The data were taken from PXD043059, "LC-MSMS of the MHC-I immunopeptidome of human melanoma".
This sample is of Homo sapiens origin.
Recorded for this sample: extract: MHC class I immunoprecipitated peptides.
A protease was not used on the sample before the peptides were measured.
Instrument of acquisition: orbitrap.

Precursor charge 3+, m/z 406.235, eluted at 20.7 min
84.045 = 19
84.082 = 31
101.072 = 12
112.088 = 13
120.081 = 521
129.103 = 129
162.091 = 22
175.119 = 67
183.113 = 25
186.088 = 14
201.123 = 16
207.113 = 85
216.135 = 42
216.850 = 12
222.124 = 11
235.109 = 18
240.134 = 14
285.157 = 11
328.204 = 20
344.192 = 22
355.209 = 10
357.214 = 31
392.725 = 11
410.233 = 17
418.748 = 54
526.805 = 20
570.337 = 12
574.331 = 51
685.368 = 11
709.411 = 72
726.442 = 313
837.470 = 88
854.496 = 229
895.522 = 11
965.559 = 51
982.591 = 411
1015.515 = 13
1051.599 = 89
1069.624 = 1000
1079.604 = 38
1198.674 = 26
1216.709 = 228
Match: FSKQPGRIQR, probability 99%
Modified residues: none; Molecular formula: C53H89N19O14; Calculated monoisotopic mass: 1215.6836 Da; Share of listed intensity explained: 79%; Backbone bonds with an ion: 5 of 9; Neutral mass: 1215.683 Da
Annotated peaks: Imm-Q-NH3 = 84.045, Imm-K-NH3 = 84.082, Imm-Q = 101.072, Imm-R-NH3 = 112.088, Imm-F = 120.081, y1 = 175.119, a2 = 207.113, int(SK) = 216.135, b2 = 235.109, y8^3 = 328.204, int(SKQ) = 344.192, y6-NH3^2 = 355.209, y9^3 = 357.214, y9-NH3^2 = 526.805, y6-NH3 = 709.411, y6 = 726.442, y7-NH3 = 837.470, y7 = 854.496, y8-NH3 = 965.559, y8 = 982.591, y9 = 1069.624